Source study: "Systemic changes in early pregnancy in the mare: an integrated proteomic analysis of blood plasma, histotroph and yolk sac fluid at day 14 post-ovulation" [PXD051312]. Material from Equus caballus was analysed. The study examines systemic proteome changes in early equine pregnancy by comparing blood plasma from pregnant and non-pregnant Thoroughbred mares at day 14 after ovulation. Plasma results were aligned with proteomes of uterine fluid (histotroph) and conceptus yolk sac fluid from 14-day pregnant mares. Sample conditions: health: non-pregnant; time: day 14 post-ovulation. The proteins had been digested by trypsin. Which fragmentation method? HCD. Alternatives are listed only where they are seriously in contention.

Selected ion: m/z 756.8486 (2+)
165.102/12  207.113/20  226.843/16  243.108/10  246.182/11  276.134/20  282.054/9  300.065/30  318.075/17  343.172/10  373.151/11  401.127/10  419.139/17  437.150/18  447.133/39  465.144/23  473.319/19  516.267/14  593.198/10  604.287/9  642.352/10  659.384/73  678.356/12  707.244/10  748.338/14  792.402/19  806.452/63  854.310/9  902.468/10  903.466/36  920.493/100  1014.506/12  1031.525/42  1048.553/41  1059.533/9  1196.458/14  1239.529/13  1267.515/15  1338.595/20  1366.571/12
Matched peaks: y_2+ 246.182, y_4+ 473.319, y_6+ 659.384, y_7+ 806.452, y_8+ 920.493, y_9+ 1048.553, b_3+ 318.075, b_4+ 465.144, b_5+ 593.198, b_6+ 707.244, b_7+ 854.310, b_11+ 1267.515, b_12+ 1366.571, y_6-NH3+ 642.352, y_8-NH3+ 903.466, y_9-NH3+ 1031.525, y_9-NH3++ 516.267, b_3-H2O+ 300.065, b_4-H2O+ 447.133, a_4+ 437.150, a_12+ 1338.595, precursor-NH3++ 748.338, QN internal 243.108, FQ internal 276.134, GER internal 343.172
Assignment: C(+39.99)SSFQNFGERAVK, probability 0.70; alternatively something else, probability 0.30
Measured neutral mass: 1511.683 Da